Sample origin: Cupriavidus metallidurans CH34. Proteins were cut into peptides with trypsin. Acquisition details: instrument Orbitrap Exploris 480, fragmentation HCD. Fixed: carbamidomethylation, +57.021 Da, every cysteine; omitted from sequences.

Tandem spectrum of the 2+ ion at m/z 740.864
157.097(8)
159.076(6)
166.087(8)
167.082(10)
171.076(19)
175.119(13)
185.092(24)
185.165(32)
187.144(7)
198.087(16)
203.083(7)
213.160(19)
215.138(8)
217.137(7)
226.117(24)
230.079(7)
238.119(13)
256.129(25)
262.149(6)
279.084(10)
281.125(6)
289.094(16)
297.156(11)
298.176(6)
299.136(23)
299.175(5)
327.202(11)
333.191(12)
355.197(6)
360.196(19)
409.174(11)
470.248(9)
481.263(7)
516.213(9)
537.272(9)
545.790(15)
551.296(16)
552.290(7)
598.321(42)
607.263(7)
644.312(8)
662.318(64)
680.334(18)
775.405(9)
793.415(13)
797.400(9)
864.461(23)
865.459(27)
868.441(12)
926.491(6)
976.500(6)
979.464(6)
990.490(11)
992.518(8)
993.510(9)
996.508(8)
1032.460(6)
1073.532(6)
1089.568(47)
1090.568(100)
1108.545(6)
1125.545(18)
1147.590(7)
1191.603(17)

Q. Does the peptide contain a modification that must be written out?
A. Yes, the peptide is modified: oxidation on M3 and oxidation on M11.

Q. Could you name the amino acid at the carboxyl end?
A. Lysine (K).

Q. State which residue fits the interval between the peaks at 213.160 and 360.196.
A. Subtraction gives 147.036, which matches the residue mass of methionine (M) with oxidation (147.035).

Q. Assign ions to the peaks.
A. 409.17 = y3 +M[+15.9949]DK, 662.32 = y6 +PGV, 775.41 = y7 +I, 990.49 = y9 +TN, 213.16 = b2 +LV, 360.20 = b3 +M[+15.9949], 598.32 = y6-CH4SO, 644.31 = y6-H2O, 926.49 = y9-CH4SO, 185.17 = a2

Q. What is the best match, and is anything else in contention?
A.
1. LVM[+15.9949]MTNIPGVM[+15.9949]DK [0.90]
2. LVMM[+15.9949]TNIPGVM[+15.9949]DK [0.10]
These differ only in where the modification sits.
Further peaks fit a co-eluting peptide: AGCTPQALEAFASR, 2+, precursor 739.86. Ions: 175.12 = y1, 262.15 = y2, 289.09 = b3, 333.19 = y3, 551.30 = y5, 680.33 = y6, 793.42 = y7, 864.46 = y8, 992.52 = y9, 1089.57 = y10